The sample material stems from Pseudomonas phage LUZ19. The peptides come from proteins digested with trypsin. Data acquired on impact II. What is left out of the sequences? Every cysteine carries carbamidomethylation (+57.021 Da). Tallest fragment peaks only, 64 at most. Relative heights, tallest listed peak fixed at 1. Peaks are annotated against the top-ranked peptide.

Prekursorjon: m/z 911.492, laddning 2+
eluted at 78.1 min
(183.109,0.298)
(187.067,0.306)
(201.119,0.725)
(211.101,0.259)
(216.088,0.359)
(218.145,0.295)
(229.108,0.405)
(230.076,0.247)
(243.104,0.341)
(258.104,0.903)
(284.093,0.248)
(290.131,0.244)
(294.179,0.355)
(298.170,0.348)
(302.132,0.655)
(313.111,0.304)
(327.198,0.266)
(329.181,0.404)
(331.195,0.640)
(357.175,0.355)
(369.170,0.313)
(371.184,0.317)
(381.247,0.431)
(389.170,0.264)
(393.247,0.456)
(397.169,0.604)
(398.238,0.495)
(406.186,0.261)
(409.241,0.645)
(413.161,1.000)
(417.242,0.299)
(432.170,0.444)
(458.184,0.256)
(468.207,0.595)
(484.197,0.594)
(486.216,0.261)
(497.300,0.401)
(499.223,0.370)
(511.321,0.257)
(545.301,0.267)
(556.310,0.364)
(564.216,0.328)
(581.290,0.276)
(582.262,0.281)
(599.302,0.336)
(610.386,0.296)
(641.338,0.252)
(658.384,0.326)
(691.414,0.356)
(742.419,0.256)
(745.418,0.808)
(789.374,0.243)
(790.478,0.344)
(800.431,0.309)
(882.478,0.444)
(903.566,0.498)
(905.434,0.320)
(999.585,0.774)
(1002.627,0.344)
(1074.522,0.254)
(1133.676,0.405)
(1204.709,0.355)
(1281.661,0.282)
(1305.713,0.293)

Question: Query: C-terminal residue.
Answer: K = lysine.

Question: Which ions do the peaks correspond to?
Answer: y2 = 294.179 | y3 = 393.247 | y6 = 691.414 | y7 = 790.478 | y8 = 903.566 | y9 = 1002.627 | y10 = 1133.676 | y11 = 1204.709 | b3 = 302.132 | b4 = 389.170 | b5-18 = 499.223

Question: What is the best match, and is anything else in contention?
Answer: SVDSQTAMVLVNAIVFK
Certainty: 0.99

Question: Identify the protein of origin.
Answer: Ovalbumin (SERPINB14, P01012, Gallus gallus), residues 166 to 182.

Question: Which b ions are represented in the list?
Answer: b3 and b4.

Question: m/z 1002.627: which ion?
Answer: m/z 1002.627 is identified as y9, representing the last 9 residues (VLVNAIVFK), charge 1+.

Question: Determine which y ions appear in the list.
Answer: y2, y3, y6, y7, y8, y9, y10 and y11.